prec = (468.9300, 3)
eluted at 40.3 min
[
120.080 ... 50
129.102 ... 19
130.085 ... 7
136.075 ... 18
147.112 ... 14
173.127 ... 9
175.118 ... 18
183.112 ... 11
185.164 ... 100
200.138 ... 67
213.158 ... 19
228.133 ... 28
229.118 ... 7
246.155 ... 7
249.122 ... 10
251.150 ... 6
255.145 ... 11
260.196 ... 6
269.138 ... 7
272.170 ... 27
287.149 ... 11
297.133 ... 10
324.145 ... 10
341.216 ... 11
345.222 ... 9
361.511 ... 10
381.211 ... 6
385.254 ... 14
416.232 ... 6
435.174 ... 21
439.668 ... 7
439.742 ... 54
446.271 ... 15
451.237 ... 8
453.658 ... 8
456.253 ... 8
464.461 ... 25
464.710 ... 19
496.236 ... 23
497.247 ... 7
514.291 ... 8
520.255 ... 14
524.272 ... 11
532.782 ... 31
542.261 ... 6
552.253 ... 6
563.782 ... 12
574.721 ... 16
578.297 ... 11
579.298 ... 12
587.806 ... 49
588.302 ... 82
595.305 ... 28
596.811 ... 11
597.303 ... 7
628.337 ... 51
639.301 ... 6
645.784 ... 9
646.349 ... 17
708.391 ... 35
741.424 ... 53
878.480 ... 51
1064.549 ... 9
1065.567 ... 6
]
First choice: LVQWHINEIPR
Conf.: confident
Close rivals: none in contention
Modifications: none
Chemical formula: C65H101N19O16
Theoretical neutral mass: 1403.7674 Da
Mass error: +0.6 ppm
Explained intensity: 59%
Bond coverage: 10 of 10
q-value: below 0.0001
Species: Caenorhabditis elegans
Ions assigned:
175.118  y1
185.164  a2
200.138  internal VQ-CO
213.158  b2
228.133  internal VQ
251.150  internal HI
255.145  y2-NH3
272.170  y2
324.145  internal WH
341.216  b3
385.254  y3
439.742  y7 2+
514.291  y4
524.272  y8-NH3 2+
532.782  y8 2+
587.806  y9-H2O 2+
588.302  y9-NH3 2+
596.811  y9 2+
628.337  y5
646.349  y10 2+
741.424  y6
878.480  y7
1064.549  y8

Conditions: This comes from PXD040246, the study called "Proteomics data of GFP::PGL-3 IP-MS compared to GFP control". The analysed material came from Caenorhabditis elegans. Sample details: material: embryos; treatment: heat stress (26 °C); extract: GFP-Trap immunoprecipitation. Proteins were proteolysed with trypsin. Peptides were fragmented with HCD and the spectra were recorded on Orbitrap Exploris 480.